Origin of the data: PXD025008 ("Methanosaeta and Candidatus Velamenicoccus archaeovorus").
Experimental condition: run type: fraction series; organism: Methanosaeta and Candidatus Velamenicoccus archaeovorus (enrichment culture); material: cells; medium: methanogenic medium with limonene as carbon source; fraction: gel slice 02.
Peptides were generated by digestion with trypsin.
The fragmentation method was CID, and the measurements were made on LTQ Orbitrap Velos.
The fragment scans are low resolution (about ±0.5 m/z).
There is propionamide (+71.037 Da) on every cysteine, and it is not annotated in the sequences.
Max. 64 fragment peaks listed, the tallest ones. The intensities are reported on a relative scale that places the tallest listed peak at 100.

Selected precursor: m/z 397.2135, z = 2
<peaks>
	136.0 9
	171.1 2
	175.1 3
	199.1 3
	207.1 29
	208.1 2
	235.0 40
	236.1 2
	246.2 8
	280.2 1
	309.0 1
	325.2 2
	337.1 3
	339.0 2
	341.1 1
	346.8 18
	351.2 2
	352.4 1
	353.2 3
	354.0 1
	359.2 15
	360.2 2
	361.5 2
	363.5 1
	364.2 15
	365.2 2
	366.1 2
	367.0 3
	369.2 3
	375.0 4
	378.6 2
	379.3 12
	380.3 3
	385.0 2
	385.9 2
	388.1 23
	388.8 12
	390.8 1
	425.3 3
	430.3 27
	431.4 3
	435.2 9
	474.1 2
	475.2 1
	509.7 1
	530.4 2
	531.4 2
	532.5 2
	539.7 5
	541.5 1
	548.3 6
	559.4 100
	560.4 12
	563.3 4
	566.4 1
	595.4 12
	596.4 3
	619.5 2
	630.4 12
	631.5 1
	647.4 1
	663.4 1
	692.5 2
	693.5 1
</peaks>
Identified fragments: {"175.1": "y1", "246.2": "y2", "359.2": "y3", "430.3": "y4", "559.4": "y5", "630.4": "y6", "235.0": "b2", "364.2": "b3", "435.2": "b4", "548.3": "b5", "530.4": "b5-18", "207.1": "a2", "388.1": "precursor-18^2+", "360.2": "y3 M+1", "365.2": "b3 M+1", "431.4": "y4 M+1", "560.4": "y5 M+1", "631.5": "y6 M+1"}
Plausible peptides:
* YAEAIAR	confident, 99%
Molecular formula: C35H56N10O11; Monoisotopic mass: 792.4130 Da; Mass error: -0.7 ppm; Share of listed intensity explained: 68%; Bonds covered: 6 of 6; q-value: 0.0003